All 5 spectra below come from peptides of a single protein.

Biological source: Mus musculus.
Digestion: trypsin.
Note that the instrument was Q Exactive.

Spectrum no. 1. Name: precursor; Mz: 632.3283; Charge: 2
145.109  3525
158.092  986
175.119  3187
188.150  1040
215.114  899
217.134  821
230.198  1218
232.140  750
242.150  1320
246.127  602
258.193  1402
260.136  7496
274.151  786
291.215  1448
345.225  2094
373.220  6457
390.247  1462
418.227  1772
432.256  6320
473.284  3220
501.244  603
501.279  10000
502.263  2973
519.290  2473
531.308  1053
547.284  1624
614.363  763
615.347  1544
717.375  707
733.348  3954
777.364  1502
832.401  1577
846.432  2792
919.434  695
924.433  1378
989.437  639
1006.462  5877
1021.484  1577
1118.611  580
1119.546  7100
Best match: (itraq4)-LC(cam)LGEDSLGR (99%)
Interpreted peaks:
145.109 → tag ion
158.092 → y1-NH3
175.119 → y1
215.114 → y2-NH3
230.198 → a1
232.140 → y2
258.193 → b1
345.225 → y3
418.227 → b2
432.256 → y4
531.308 → b3
547.284 → y5
717.375 → b5
733.348 → y7
832.401 → b6
846.432 → y8
919.434 → b7
989.437 → y9-NH3
1006.462 → y9

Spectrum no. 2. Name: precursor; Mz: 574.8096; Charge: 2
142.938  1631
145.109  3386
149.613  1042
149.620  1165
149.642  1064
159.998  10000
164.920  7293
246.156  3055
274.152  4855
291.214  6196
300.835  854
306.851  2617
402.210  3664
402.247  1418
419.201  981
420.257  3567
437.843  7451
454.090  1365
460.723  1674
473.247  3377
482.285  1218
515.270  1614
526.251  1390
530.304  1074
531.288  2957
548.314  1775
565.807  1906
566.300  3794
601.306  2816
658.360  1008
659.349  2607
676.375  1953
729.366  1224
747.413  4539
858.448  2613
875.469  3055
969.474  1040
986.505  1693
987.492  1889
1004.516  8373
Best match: (itraq4)-EQAQQEK(itraq4) (99%)
Interpreted peaks:
145.109 → tag ion
246.156 → a1
274.152 → b1
291.214 → y1
402.210 → b2
402.247 → y2-H2O
420.257 → y2
473.247 → b3
530.304 → y3-H2O
531.288 → y3-NH3
548.314 → y3
565.807 → parent-H2O++
566.300 → parent-NH3++
601.306 → b4
658.360 → y4-H2O
659.349 → y4-NH3
676.375 → y4
729.366 → b5
747.413 → y5
858.448 → y6-NH3
875.469 → y6

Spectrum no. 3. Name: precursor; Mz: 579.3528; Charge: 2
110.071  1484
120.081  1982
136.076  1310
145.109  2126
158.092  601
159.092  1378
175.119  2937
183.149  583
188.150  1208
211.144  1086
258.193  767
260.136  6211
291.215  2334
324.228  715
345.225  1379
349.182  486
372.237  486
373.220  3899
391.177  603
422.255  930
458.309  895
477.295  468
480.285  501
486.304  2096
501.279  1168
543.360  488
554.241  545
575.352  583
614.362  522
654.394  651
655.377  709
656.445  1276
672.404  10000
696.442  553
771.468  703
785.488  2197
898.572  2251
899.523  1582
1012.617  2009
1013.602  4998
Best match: (itraq4)-DILPLLSSR (99%)
Interpreted peaks:
145.109 → tag ion
158.092 → y1-NH3
175.119 → y1
183.149 → int(LP-CO)
211.144 → int(LP)
260.136 → b1
324.228 → int(ILP)
345.225 → a2
349.182 → y3
373.220 → b2
458.309 → a3
486.304 → b3
575.352 → y5
654.394 → y6-H2O
655.377 → y6-NH3
672.404 → y6
696.442 → b5
785.488 → y7
898.572 → y8

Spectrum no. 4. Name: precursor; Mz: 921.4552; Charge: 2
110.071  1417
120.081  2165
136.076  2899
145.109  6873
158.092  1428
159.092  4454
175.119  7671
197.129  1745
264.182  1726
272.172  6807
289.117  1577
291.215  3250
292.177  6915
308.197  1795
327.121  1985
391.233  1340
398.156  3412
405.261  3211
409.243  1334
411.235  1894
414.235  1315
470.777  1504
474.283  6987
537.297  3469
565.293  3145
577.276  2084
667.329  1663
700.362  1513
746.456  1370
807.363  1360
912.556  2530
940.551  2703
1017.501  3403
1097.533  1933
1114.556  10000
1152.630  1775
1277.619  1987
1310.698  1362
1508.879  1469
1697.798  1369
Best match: (itraq4)-FLC(cam)YPPITEELC(cam)R (99%)
Interpreted peaks:
120.081 → imm F
136.076 → imm Y
145.109 → tag ion
158.092 → y1-NH3
175.119 → y1
264.182 → a1
292.177 → b1
308.197 → int(PPI)
405.261 → b2
409.243 → int(PPIT)
537.297 → a3
565.293 → b3
577.276 → y4
667.329 → int(PPITEE)
807.363 → y6
1017.501 → y8
1097.533 → y9-NH3
1114.556 → y9
1277.619 → y10

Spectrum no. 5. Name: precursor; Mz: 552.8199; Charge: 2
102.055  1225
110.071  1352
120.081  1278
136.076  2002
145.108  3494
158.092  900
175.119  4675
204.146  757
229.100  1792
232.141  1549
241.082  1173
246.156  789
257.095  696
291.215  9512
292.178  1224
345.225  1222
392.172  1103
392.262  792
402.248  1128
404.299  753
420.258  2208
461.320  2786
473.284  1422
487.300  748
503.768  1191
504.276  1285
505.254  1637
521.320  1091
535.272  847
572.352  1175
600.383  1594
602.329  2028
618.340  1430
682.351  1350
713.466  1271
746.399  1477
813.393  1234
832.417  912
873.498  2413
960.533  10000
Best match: (itraq4)-SC(cam)LLQLAR (99%)
Interpreted peaks:
145.108 → tag ion
158.092 → y1-NH3
175.119 → y1
204.146 → a1
232.141 → b1
246.156 → y2
292.178 → y5-NH3++
392.172 → b2
487.300 → y4
505.254 → b3
600.383 → y5
618.340 → b4
713.466 → y6
746.399 → b5
873.498 → y7

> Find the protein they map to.
Lamin tail domain-containing protein 2 (Lmntd2, Q0VET5).

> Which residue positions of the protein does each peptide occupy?
EQAQQEK (138-144), SCLLQLAR (171-178), DILPLLSSR (565-573), LCLGEDSLGR (606-615), FLCYPPITEELCR (650-662).

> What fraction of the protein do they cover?
Covered: 47 of 664 residues = 7%.